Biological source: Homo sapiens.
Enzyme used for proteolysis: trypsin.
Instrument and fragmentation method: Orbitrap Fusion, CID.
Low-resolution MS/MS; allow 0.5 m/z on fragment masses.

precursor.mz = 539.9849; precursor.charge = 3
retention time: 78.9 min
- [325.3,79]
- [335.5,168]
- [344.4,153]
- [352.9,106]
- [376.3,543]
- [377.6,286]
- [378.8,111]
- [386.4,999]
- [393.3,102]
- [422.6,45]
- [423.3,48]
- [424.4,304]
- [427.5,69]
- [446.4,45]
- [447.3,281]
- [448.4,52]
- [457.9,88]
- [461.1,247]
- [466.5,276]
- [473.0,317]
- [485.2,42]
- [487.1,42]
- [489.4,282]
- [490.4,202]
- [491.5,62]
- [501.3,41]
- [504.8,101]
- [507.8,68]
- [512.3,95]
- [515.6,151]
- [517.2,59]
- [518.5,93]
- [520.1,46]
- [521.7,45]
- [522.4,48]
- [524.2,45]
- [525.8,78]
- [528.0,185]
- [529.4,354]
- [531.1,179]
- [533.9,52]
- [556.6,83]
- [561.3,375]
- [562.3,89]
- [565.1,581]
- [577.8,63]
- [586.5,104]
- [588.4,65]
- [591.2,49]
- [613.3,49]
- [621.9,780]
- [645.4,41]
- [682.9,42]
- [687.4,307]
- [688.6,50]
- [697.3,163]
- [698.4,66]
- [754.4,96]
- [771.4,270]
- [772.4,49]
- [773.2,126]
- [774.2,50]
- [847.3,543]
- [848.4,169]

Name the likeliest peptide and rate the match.
[+229.1629]-SALSVC[+57.0215]PLNAK[+229.1629], 99%

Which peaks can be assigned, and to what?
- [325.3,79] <?>
- [335.5,168] <?>
- [344.4,153] <b5(2+)>
- [352.9,106] <?>
- [376.3,543] <y1>
- [377.6,286] <?>
- [378.8,111] <?>
- [386.4,999] <y5(2+)>
- [393.3,102] <?>
- [422.6,45] <?>
- [423.3,48] <?>
- [424.4,304] <b6(2+)>
- [427.5,69] <?>
- [446.4,45] <?>
- [447.3,281] <y2>
- [448.4,52] <y2 M+1>
- [457.9,88] <?>
- [461.1,247] <?>
- [466.5,276] <y6(2+)>
- [473.0,317] <b7(2+)>
- [485.2,42] <?>
- [487.1,42] <?>
- [489.4,282] <?>
- [490.4,202] <?>
- [491.5,62] <?>
- [501.3,41] <b3>
- [504.8,101] <?>
- [507.8,68] <?>
- [512.3,95] <?>
- [515.6,151] <?>
- [517.2,59] <?>
- [518.5,93] <?>
- [520.1,46] <?>
- [521.7,45] <?>
- [522.4,48] <?>
- [524.2,45] <?>
- [525.8,78] <?>
- [528.0,185] <?>
- [529.4,354] <b8(2+)>
- [531.1,179] <?>
- [533.9,52] <?>
- [556.6,83] <?>
- [561.3,375] <y3>
- [562.3,89] <y3 M+1>
- [565.1,581] <?>
- [577.8,63] <?>
- [586.5,104] <b9(2+)>
- [588.4,65] <b4>
- [591.2,49] <?>
- [613.3,49] <?>
- [621.9,780] <b10(2+)>
- [645.4,41] <?>
- [682.9,42] <?>
- [687.4,307] <b5>
- [688.6,50] <b5 M+1>
- [697.3,163] <?>
- [698.4,66] <?>
- [754.4,96] <?>
- [771.4,270] <y5>
- [772.4,49] <y5 M+1>
- [773.2,126] <?>
- [774.2,50] <?>
- [847.3,543] <b6>
- [848.4,169] <b6 M+1>

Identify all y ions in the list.
y1, y2, y3, y5 and y6.

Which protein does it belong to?
Protein O-mannosyl-transferase TMTC4 (TMTC4, Q5T4D3), residues 473 to 483.